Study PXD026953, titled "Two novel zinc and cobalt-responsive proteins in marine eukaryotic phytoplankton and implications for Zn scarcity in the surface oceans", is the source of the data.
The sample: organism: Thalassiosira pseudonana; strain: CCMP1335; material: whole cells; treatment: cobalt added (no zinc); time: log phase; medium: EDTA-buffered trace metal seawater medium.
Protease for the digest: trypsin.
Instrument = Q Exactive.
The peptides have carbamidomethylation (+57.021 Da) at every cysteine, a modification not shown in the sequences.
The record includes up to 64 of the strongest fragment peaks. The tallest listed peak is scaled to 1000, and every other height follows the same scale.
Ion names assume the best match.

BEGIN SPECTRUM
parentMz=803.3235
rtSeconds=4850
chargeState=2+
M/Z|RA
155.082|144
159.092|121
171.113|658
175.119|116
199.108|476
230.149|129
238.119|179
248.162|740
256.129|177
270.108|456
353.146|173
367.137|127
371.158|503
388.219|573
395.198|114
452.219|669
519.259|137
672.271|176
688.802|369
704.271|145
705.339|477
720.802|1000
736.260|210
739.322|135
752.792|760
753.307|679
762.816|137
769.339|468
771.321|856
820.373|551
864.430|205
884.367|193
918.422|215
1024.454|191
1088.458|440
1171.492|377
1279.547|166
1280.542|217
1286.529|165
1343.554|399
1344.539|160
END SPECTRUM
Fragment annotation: 248.162 [y2 +TK]; 395.198 [y3 +M[Oxidation]]; 452.219 [y4 +G]; 769.339 [y6 +WM]; 884.367 [y7 +D]; 1088.458 [y9 +GF]; 704.271 [y12²⁺ +GDM[Oxidation]]; 752.792 [y13²⁺ +P]; 199.108 [b2 +TP]; 256.129 [b3 +G]; 371.158 [b4 +D]; 230.149 [y2-H2O]; 388.219 [y4-CH4SO]; 519.259 [y5-CH4SO]; 705.339 [y6-CH4SO]; 820.373 [y7-CH4SO]; 1024.454 [y9-CH4SO]; 1171.492 [y10-CH4SO]; 1286.529 [y11-CH4SO]; 672.271 [y12-CH4SO²⁺]; 720.802 [y13-CH4SO²⁺]; 238.119 [b3-H2O]; 353.146 [b4-H2O]; 171.113 [a2]; 771.321 [parent-CH4SO²⁺]; 155.082 [int PG]; 270.108 [int PGD]; 159.092 [immonium W]
Proposed peptide: TPGDM[Oxidation]GFDWMGM[Oxidation]TK [99%]
PTMs: oxidation on M5 and oxidation on M12
Calculated mass: 1604.6309 Da
Precursor error: +0.9 ppm
Bonds covered: 10 of 13
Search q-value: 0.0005
Neutral mass: 1604.632 Da
Order not fixed by the main ion series: G6-F7, W9-M10, T13-K14